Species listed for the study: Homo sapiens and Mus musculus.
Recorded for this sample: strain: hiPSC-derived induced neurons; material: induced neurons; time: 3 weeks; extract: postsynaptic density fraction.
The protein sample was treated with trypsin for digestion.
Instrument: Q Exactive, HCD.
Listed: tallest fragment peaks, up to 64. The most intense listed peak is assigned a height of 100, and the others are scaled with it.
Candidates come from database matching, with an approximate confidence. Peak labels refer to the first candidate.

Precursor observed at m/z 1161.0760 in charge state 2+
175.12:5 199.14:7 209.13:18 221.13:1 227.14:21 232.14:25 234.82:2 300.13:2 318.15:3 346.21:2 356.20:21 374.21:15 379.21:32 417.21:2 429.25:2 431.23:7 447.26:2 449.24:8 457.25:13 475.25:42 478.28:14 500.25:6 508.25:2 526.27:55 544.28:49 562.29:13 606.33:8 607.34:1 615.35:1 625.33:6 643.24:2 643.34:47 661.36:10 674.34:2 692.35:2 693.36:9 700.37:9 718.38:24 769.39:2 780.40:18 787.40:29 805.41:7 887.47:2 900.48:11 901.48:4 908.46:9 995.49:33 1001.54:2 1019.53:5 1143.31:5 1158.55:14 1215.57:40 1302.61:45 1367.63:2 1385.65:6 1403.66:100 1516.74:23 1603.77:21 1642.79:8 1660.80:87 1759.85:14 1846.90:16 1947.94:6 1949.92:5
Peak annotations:
y1 +R: 175.12
y2 +G: 232.14
y3 +F: 379.21
y4 +V: 478.28
y5 +Q: 606.33
y6 +S: 693.36
y7 +S: 780.40
y8 +Q: 908.46
y9 +S: 995.49
y10 +Y: 1158.55
y11 +G: 1215.57
y12 +S: 1302.61
y13 +T: 1403.66
y14 +I: 1516.74
y15 +S: 1603.77
y16 +G: 1660.80
y17 +V: 1759.85
y18 +S: 1846.90
y19 +T: 1947.94
b2 +(+26)-LS: 227.14
b3 +F: 374.21
b4 +T: 475.25
b5 +S: 562.29
b6 +V: 661.36
b7 +G: 718.38
b8 +S: 805.41
b10 +IT: 1019.53
y13-H2O: 1385.65
y16-H2O: 1642.79
b2-H2O: 209.13
b3-H2O: 356.20
b4-H2O: 457.25
b5-H2O: 544.28
b6-H2O: 643.34
b7-H2O: 700.37
b8-H2O: 787.40
b9-H2O: 900.48
b10-H2O: 1001.54
a2: 199.14
a3: 346.21
a4: 447.26
Proposed sequence: (+26)-LSFTSVGSITSGYSQSSQVFGR (85%)
Monoisotopic mass: 2320.1335 Da
Precursor error: +1.7 ppm
Explained intensity: 88%
Bond coverage: 20 of 21
Order taken from the database: L1-S2